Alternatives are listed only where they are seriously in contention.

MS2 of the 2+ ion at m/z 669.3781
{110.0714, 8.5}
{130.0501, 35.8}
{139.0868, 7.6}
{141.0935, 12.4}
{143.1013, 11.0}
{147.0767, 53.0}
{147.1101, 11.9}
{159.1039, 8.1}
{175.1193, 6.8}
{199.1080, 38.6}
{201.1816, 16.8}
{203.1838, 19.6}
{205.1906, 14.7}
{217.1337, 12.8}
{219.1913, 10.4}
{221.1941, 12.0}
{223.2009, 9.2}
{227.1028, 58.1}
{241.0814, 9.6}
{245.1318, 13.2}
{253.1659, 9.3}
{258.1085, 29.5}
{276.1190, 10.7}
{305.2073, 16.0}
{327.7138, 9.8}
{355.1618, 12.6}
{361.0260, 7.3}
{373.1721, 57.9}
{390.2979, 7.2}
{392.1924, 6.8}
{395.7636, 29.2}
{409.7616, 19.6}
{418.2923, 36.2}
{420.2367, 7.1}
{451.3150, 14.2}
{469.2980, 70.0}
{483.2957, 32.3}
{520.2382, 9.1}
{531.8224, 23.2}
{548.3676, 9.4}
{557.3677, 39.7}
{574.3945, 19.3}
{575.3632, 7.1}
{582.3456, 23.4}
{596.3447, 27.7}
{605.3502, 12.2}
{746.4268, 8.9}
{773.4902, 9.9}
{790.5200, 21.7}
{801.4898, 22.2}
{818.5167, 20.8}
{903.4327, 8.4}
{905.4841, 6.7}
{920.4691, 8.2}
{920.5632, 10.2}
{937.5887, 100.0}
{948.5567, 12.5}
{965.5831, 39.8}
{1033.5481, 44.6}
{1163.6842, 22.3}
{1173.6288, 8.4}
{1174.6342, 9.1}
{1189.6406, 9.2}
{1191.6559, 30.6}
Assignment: [iTRAQ8plex]-IRPFFPEQ
Confidence: very strong, 98%
Close rivals: n/a
Mods: an iTRAQ 8-plex tag on the N-terminus
Molecular formula: C57[13C]7H96N15[15N]O15
Share of listed intensity explained: 57%
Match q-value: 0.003
Measured neutral mass: 1336.742 Da
Fragment matches:
| m/z | ion |
|---|---|
| 937.59 | a5 |
| 227.10 | internal-PE |
| 373.17 | y3 |
| 147.08 | y1 |
| 965.58 | b5 |
| 557.37 | b2-NH3 |
| 199.11 | internal-PE-CO |
| 418.29 | b1 |
| 130.05 | y1-NH3 |
| 483.30 | b5 2+ |
| 258.11 | y2-H2O |
| 596.34 | b7 2+ |
| 531.82 | b6 2+ |
| 801.49 | b4-NH3 |
| 790.52 | a4 |
| 818.52 | b4 |
| 409.76 | b4 2+ |
| 574.39 | b2 |
| 355.16 | y3-H2O |
| 948.56 | b5-NH3 |
| 276.12 | y2 |
| 520.24 | y4 |
| 903.43 | y7-NH3 |
| 920.47 | y7 |
| 390.30 | a1 |

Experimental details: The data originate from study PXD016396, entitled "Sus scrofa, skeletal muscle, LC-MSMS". Species of origin: Sus scrofa domesticus. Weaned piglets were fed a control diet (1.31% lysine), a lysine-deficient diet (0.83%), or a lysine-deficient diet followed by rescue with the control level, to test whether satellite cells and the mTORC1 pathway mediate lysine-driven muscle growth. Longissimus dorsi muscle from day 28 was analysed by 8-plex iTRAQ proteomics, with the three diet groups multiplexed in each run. Sample conditions: run type: fraction series; strain: Duroc x Landrace x Large White crossbred; material: longissimus dorsi skeletal muscle; multiplexed diets: control (1.31% lysine), lysine deficiency (0.83% lysine), lysine rescue, pooled reference; fraction: 8. Proteins were digested with trypsin. Peptides were fragmented with HCD and the spectra were recorded on Orbitrap Fusion.